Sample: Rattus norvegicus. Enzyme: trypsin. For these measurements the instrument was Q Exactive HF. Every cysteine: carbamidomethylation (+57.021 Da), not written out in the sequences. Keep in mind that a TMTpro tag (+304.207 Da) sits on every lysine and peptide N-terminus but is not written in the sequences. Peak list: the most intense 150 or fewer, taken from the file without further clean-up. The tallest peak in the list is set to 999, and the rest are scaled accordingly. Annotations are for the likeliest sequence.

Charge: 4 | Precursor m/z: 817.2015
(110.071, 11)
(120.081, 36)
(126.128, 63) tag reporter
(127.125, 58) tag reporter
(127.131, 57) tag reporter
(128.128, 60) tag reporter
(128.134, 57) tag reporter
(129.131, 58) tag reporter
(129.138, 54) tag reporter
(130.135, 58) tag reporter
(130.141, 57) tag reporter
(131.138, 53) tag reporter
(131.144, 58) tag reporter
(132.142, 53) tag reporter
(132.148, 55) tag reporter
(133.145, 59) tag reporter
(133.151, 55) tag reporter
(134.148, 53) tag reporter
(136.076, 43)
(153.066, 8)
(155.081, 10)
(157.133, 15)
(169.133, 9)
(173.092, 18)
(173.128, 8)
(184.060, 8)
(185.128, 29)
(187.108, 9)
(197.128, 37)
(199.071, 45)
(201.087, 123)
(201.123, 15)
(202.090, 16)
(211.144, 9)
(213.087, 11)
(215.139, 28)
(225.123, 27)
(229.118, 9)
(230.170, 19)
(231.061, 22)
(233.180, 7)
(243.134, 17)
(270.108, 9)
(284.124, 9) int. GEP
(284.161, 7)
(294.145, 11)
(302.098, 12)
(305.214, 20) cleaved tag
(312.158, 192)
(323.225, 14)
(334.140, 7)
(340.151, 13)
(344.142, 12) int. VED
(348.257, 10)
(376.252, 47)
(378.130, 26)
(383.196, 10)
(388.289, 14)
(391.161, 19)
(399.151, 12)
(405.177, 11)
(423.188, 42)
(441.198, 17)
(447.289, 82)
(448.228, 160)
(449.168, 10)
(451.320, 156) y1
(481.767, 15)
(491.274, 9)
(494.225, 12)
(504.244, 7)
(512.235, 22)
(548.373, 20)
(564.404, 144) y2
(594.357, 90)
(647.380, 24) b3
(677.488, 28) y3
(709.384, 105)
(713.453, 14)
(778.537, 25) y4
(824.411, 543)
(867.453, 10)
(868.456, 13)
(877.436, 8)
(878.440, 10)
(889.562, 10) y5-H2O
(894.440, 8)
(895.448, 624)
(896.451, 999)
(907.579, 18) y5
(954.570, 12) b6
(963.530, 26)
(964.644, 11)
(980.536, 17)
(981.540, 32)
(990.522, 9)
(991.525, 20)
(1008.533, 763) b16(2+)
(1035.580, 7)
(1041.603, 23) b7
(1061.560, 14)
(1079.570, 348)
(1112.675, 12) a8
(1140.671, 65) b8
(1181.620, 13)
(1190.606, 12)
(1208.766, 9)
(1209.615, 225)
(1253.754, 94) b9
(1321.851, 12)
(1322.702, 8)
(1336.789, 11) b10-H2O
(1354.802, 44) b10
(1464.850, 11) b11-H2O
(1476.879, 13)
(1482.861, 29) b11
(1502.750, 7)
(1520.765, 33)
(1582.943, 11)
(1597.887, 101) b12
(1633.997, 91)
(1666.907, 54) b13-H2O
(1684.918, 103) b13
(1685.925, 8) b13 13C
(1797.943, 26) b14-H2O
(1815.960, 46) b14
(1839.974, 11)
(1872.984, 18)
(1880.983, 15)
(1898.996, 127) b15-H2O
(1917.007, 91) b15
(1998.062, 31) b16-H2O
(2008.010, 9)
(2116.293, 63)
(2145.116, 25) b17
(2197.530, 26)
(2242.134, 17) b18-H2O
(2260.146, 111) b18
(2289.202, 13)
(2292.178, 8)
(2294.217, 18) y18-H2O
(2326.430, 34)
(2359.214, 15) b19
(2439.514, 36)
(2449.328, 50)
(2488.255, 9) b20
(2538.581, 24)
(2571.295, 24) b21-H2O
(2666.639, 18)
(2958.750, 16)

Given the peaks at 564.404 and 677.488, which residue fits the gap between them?
Subtraction gives 113.084, which matches the residue mass of leucine or isoleucine (L/I) (113.084).

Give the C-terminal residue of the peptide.
K (lysine).

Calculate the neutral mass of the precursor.
The expression (m/z − 1.00728) × 4 evaluates to 3264.777 Da.

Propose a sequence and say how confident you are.
RGEPPLSVLTQDSMTVEDVETLIK
Confidence in the match: confident

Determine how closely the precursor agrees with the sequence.
The deviation from the calculated m/z of 817.2016 is -0.1 ppm.